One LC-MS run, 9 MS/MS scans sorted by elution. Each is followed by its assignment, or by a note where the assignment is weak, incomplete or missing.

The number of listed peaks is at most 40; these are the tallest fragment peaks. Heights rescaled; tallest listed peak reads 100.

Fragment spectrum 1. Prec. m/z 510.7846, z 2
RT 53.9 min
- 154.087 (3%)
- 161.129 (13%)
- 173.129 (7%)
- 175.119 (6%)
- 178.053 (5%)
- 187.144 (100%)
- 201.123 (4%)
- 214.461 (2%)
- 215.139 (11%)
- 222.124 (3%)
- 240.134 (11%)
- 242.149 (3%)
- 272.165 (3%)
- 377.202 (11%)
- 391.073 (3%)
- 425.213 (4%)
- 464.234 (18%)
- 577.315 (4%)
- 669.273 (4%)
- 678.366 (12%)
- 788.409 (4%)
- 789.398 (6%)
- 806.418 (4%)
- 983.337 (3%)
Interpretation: TLQTLSSE[Methyl]K - 0.65; alternatively TLQTLSSEK[Methyl] - 0.20
Localization is not certain.
Explained peaks, assuming the first: 377.202 (y3), 464.234 (y4), 577.315 (y5), 678.366 (y6), 806.418 (y7), 215.139 (b2), 788.409 (y7-H2O), 789.398 (y7-NH3), 187.144 (a2), 173.129 (internal LS-CO), 201.123 (internal LS), 242.149 (internal LQ)

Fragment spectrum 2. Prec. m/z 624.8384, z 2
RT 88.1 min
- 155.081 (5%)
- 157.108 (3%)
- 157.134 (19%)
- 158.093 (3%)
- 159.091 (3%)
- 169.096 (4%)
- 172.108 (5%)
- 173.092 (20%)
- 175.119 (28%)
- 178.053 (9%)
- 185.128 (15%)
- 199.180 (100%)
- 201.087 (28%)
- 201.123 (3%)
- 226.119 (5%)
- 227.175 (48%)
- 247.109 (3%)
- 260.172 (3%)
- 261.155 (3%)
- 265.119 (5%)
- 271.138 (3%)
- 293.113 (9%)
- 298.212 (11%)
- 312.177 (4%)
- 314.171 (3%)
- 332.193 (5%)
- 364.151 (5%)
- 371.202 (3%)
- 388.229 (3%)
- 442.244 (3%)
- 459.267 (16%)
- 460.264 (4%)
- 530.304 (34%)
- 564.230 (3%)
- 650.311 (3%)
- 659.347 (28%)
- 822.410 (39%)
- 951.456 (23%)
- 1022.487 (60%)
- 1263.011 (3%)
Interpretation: LLAEYEAAQAR[Methyl] - 0.35
Explained peaks: 260.172 (y2), 388.229 (y3), 459.267 (y4), 530.304 (y5), 659.347 (y6), 822.410 (y7), 951.456 (y8), 1022.487 (y9), 227.175 (b2), 298.212 (b3), 172.108 (y1-NH3), 371.202 (y3-NH3), 442.244 (y4-NH3), 199.180 (a2), 157.134 (internal LA-CO), 173.092 (internal AE-CO), 185.128 (internal LA), 201.087 (internal AE), 265.119 (internal EY-CO), 271.138 (internal AAQ), 293.113 (internal EY), 314.171 (internal LAE), 364.151 (internal AEY)

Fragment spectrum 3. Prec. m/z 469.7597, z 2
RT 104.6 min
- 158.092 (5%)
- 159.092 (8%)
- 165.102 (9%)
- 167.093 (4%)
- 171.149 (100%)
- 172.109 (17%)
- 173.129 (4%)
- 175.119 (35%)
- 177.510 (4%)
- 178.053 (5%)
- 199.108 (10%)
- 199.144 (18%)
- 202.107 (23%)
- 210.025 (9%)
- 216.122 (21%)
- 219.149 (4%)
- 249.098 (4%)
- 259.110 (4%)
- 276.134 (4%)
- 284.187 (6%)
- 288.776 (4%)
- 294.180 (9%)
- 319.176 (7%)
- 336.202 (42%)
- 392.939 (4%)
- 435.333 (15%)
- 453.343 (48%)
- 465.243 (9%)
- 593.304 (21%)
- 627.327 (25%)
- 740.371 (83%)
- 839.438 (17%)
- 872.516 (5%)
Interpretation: VVFQEFR[Methyl] - 0.45; alternatively VVFQE[Methyl]FR - 0.15
Localization is not certain.
Explained peaks, assuming the first: 336.202 (y2), 465.243 (y3), 593.304 (y4), 740.371 (y5), 839.438 (y6), 199.144 (b2), 172.109 (y1-NH3), 319.176 (y2-NH3), 171.149 (a2), 276.134 (internal FQ)

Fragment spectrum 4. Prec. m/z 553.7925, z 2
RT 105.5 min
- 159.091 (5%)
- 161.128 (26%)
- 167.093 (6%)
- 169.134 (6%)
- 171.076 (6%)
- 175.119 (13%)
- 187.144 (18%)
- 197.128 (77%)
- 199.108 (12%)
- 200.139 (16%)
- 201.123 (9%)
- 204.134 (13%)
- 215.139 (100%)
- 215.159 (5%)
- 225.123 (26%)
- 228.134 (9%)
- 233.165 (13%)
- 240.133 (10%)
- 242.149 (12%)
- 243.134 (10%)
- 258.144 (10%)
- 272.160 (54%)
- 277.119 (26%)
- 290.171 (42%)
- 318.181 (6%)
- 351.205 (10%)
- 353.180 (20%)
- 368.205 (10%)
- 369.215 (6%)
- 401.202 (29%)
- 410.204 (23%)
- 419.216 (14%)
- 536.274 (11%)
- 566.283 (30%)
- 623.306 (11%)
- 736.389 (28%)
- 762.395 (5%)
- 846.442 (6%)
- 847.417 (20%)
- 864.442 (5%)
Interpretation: EIQGLFEE[Methyl]K - 0.60; alternatively EIQGLFEEK[Methyl] - 0.25; alternatively EIQGLFE[Methyl]EK - 0.05
Localization is not certain.
Explained peaks, assuming the first: 290.171 (y2), 419.216 (y3), 566.283 (y4), 736.389 (y6), 864.442 (y7), 243.134 (b2), 272.160 (y2-H2O), 401.202 (y3-H2O), 846.442 (y7-H2O), 847.417 (y7-NH3), 225.123 (b2-H2O), 353.180 (b3-H2O), 410.204 (b4-H2O), 215.139 (a2), 242.149 (internal IQ), 277.119 (internal FE), 318.181 (internal GLF)

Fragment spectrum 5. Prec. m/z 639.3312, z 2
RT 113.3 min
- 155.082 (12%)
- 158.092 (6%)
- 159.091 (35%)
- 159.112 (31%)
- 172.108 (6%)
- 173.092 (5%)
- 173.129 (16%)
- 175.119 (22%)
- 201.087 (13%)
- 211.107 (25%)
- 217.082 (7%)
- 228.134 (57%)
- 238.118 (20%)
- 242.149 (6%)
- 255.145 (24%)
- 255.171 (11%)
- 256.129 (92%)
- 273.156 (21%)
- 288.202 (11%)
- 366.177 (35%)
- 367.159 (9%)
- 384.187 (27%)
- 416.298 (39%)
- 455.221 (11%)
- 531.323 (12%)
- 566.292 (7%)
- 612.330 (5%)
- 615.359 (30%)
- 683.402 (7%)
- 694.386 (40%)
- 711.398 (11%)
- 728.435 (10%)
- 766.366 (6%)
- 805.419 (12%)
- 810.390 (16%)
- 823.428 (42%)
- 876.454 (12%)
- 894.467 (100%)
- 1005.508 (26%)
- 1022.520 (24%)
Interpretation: [Formyl]-NLQAEYDRLK - 0.80
Explained peaks: 416.298 (y3), 531.323 (y4), 694.386 (y5), 823.428 (y6), 894.467 (y7), 1022.520 (y8), 256.129 (b2), 384.187 (b3), 455.221 (b4), 805.419 (y6-H2O), 876.454 (y7-H2O), 238.118 (b2-H2O), 366.177 (b3-H2O), 367.159 (b3-NH3), 228.134 (a2), 173.092 (internal AE-CO), 201.087 (internal AE), 242.149 (internal LQ)

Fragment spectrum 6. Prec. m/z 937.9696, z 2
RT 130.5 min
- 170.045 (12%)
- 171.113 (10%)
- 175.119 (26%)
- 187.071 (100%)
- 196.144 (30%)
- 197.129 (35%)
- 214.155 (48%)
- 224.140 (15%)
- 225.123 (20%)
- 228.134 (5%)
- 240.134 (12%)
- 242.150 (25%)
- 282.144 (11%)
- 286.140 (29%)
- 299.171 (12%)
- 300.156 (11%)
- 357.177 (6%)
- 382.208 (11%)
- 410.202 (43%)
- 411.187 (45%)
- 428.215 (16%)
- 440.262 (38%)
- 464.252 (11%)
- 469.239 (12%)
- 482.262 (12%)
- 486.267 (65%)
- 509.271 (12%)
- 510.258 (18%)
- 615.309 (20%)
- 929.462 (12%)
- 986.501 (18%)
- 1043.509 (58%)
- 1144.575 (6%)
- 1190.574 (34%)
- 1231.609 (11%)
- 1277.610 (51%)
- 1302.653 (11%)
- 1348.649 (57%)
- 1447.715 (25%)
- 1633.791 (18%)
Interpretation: QLGEVASFGGSNIEPS[Formyl]VR - 0.85
Explained peaks: 175.119 (y1), 486.267 (y4), 615.309 (y5), 929.462 (y8), 986.501 (y9), 1043.509 (y10), 1190.574 (y11), 1277.610 (y12), 1348.649 (y13), 1447.715 (y14), 1633.791 (y16), 242.150 (b2), 299.171 (b3), 428.215 (b4), 469.239 (y4-NH3), 224.140 (b2-H2O), 225.123 (b2-NH3), 282.144 (b3-NH3), 410.202 (b4-H2O), 411.187 (b4-NH3), 509.271 (b5-H2O), 510.258 (b5-NH3), 214.155 (a2), 171.113 (internal LG), 187.071 (internal GE), 228.134 (internal NI), 286.140 (internal GEV), 300.156 (internal LGE), 357.177 (internal NIE)

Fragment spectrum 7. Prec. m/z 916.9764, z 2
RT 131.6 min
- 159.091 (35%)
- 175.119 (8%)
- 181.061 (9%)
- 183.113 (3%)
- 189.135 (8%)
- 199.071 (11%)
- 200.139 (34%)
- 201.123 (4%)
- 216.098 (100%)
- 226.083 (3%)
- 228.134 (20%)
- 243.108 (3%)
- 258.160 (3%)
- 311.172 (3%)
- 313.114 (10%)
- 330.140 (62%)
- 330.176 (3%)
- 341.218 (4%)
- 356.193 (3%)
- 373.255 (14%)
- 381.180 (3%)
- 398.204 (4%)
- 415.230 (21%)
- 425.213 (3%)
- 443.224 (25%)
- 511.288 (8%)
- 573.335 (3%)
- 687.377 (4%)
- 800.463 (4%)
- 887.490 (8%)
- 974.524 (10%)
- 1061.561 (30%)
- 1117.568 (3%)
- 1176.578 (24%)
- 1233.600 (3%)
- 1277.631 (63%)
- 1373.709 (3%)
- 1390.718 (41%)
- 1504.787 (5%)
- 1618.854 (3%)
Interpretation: SQNIITDSSSLNAEAIR[Methyl] - 0.85
Explained peaks: 189.135 (y1), 373.255 (y3), 573.335 (y5), 687.377 (y6), 800.463 (y7), 887.490 (y8), 974.524 (y9), 1061.561 (y10), 1176.578 (y11), 1277.631 (y12), 1390.718 (y13), 216.098 (b2), 330.140 (b3), 443.224 (b4), 199.071 (b2-NH3), 313.114 (b3-NH3), 425.213 (b4-H2O), 415.230 (a4), 183.113 (internal SL-H2O), 200.139 (internal NI-CO), 201.123 (internal SL), 228.134 (internal NI), 243.108 (internal QN), 341.218 (internal NII), 356.193 (internal QNI)

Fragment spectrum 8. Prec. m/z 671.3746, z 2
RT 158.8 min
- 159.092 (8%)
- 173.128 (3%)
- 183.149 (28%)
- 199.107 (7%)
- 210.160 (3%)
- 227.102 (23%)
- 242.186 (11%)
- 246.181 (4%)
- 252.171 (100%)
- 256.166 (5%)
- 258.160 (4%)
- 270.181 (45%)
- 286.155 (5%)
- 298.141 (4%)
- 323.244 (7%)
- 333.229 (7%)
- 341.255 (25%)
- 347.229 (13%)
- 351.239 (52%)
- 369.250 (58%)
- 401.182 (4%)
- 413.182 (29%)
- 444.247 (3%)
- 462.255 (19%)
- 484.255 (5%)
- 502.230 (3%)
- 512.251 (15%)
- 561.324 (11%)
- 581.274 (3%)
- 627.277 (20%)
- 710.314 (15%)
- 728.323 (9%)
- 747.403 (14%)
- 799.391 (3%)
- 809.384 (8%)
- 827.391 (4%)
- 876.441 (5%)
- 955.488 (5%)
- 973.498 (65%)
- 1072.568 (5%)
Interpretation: [Formyl]-LKVPEWVDTVK - 0.85
Explained peaks: 246.181 (y2), 347.229 (y3), 462.255 (y4), 561.324 (y5), 747.403 (y6), 876.441 (y7), 973.498 (y8), 1072.568 (y9), 270.181 (b2), 369.250 (b3), 444.247 (y4-H2O), 955.488 (y8-H2O), 252.171 (b2-H2O), 351.239 (b3-H2O), 242.186 (a2), 341.255 (a3), 199.107 (internal PE-CO), 227.102 (internal PE), 258.160 (internal WV-CO), 286.155 (internal WV), 401.182 (internal WVD), 413.182 (internal PEW), 502.230 (internal WVDT), 512.251 (internal VPEW), 627.277 (internal PEWVD), 728.323 (internal PEWVDT), 159.092 (W immonium)

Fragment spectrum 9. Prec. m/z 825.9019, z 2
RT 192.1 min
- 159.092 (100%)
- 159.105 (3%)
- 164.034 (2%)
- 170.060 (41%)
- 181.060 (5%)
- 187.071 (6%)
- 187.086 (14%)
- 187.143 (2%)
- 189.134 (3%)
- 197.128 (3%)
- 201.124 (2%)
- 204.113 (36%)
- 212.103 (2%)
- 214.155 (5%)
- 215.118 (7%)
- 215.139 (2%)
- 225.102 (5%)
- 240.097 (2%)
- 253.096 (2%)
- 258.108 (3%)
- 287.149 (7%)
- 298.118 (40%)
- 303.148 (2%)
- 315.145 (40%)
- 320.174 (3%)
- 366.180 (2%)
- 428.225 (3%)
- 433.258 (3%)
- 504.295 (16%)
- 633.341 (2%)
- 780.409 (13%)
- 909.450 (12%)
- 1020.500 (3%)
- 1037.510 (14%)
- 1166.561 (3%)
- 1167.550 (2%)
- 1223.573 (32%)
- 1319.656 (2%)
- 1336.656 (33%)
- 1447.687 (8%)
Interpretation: WQIGEQEFEALMR[Methyl] - 0.90
Explained peaks: 189.134 (y1), 320.174 (y2), 433.258 (y3), 504.295 (y4), 633.341 (y5), 780.409 (y6), 909.450 (y7), 1037.510 (y8), 1166.561 (y9), 1223.573 (y10), 1336.656 (y11), 315.145 (b2), 428.225 (b3), 303.148 (y2-NH3), 1447.687 (y12-NH3), 298.118 (b2-NH3), 287.149 (a2), 187.071 (internal GE), 240.097 (internal EQ-H2O), 258.108 (internal EQ), 159.092 (W immonium)

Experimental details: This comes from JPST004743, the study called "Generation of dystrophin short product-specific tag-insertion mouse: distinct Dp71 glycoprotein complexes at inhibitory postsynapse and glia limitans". The sample was sourced from Mus musculus. Digestion was done with trypsin. MS instrument: Q Exactive | fragmentation: HCD.